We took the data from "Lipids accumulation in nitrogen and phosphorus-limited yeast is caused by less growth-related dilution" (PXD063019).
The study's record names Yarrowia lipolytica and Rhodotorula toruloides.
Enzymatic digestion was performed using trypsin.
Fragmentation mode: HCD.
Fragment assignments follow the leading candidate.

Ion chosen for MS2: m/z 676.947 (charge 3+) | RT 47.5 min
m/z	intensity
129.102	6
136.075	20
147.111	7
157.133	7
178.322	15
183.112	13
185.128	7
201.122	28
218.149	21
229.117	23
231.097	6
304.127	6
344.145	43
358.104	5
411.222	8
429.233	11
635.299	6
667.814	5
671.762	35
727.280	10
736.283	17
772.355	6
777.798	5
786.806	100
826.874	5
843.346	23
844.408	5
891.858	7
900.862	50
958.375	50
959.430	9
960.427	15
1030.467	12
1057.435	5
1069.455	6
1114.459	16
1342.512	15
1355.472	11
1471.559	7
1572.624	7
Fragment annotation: 147.111 is y1 | 218.149 is y2 | 635.299 is y6 | 772.355 is y7 | 1057.435 is y9 | 1114.459 is y10 | 1342.512 is y11 | 671.762 is y11++ | 1471.559 is y12 | 736.283 is y12++ | 786.806 is y13++ | 843.346 is y14++ | 900.862 is y15++ | 958.375 is y16++ | 229.117 is b2 | 344.145 is b3 | 129.102 is y1-H2O | 727.280 is y12-H2O++ | 777.798 is y13-H2O++ | 891.858 is y15-H2O++ | 201.122 is a2 | 231.097 is int(TE) | 358.104 is int(EC[Nethylmaleimide])
Sequence: LDDITEC[Nethylmaleimide]GGC[Nethylmaleimide]HSTNDAK
Confidence in the match: 0.99
Modified residues: N-ethylmaleimide on C7 and N-ethylmaleimide on C10
Elemental formula: C81H125N23O34S2
Monoisotopic mass: 2027.8201 Da
Explained intensity: 75%
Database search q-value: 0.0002
Stretches of unproven order: G9-C10, S12-D15